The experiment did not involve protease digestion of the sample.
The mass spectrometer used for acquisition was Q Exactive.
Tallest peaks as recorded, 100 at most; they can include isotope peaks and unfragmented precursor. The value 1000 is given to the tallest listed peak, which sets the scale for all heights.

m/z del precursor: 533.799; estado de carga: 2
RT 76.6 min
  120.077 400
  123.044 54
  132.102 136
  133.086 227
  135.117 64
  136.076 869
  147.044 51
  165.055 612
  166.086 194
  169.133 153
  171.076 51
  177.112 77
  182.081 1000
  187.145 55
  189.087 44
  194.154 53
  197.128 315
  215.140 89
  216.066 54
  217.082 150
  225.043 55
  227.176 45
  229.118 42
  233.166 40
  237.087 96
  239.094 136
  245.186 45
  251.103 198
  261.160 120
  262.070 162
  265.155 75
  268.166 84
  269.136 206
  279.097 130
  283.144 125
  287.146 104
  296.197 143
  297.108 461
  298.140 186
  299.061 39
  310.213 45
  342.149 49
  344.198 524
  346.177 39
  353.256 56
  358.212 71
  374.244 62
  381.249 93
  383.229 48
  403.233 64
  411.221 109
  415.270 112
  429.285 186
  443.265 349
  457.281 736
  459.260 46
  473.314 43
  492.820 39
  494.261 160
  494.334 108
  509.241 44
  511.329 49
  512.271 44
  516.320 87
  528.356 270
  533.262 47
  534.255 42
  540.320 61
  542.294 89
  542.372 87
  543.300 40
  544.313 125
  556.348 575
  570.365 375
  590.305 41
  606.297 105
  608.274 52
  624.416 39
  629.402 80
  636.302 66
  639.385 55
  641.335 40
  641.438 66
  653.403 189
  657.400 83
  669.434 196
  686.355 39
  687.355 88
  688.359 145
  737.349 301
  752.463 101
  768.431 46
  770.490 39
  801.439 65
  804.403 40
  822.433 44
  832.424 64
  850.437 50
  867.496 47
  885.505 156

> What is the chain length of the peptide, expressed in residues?
9 residues.

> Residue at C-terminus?
Tyrosine [Y].

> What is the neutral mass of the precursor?
1065.583 Da. Working: subtract the proton mass 1.00728 from the m/z, then multiply by 2.

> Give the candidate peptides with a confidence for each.
VPVFLLTDY 0.98

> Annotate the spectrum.
136.08: Y immonium | 169.13: a2 | 182.08: y1 | 197.13: b2 | 279.10: y2-H2O | 296.20: b3 | 297.11: y2 | 344.20: int PVF | 374.24: int FLL | 415.27: a4 | 443.27: b4 | 457.28: int PVFL | 473.31: int VFLL | 528.36: a5 | 556.35: b5 | 570.37: int PVFLL | 641.44: a6 | 669.43: b6 | 752.46: b7-H2O | 867.50: b8-H2O | 885.51: b8

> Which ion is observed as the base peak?
Ion y1 is the peak at m/z 182.081: the last residue (Y), charge 1+.

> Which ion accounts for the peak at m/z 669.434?
The ion b6 accounts for m/z 669.434: the first 6 residues (VPVFLL), charge 1+.

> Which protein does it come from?
Reduced folate transporter (SLC19A1, P41440), residues 81 to 89.

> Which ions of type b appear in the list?
b2, b3, b4, b5, b6 and b8.